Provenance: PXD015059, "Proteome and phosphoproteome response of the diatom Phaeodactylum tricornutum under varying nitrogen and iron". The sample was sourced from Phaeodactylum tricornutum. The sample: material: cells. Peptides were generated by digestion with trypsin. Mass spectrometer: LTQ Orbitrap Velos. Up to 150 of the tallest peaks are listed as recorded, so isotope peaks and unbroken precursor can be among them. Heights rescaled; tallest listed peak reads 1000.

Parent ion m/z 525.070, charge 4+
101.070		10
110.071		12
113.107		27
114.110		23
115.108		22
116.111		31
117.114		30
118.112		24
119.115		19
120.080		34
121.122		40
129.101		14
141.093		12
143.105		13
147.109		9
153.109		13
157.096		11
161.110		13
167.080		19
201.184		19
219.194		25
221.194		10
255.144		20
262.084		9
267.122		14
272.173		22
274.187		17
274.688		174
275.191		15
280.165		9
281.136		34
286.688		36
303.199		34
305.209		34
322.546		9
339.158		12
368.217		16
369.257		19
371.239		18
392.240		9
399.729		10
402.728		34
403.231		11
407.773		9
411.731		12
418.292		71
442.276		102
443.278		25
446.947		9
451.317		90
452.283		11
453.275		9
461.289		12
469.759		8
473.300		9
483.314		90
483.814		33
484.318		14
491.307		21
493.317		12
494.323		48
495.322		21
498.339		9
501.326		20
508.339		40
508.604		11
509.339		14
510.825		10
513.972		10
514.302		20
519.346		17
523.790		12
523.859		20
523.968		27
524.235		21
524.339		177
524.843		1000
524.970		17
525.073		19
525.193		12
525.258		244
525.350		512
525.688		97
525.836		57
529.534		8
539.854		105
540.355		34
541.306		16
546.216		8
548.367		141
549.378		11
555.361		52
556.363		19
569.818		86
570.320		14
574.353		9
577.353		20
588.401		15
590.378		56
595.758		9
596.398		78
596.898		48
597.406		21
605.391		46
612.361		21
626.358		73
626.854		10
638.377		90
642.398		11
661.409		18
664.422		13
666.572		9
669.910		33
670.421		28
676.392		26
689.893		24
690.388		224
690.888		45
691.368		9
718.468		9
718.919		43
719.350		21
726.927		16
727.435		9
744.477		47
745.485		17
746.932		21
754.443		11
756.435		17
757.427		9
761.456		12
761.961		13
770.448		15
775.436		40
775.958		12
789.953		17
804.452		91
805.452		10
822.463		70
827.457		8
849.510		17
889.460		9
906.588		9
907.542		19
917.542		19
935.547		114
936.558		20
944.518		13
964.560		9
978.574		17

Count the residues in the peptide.
The peptide is 14 residues long.

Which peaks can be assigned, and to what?
y1 +K(itraq8) (451.317) | y2 +P (548.367) | y2++ (274.688) | y3 +G (605.391) | y3++ (303.199) | y4 +L (718.468) | y8++ (577.353) | y10++ +PW (718.919) | y11++ +A (754.443) | y12++ +A (789.953) | b1 +(itraq8)-L (418.292) | b2 +T (519.346) | b3 +A (590.378) | b4 +A (661.409) | b7++ +PWH (541.306) | b8++ +G (569.818) | b9++ +I (626.358) | b10++ +Q (690.388) | b11++ +L (746.932) | b12++ +G (775.436) | b2-H2O (501.326) | imm. Q (101.070) | imm. H (110.071) | whole tag (305.209) | reporter (113.107) | reporter (114.110) | reporter (115.108) | reporter (116.111) | reporter (117.114) | reporter (118.112) | reporter (119.115) | reporter (121.122) | y2++ iso1 (275.191) | b8++ iso1 (570.320) | b9++ iso1 (626.854) | b10++ iso1 (690.888)

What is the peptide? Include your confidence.
(itraq8)-LTAAPWHGIQLGPK(itraq8)
Estimated probability: 0.90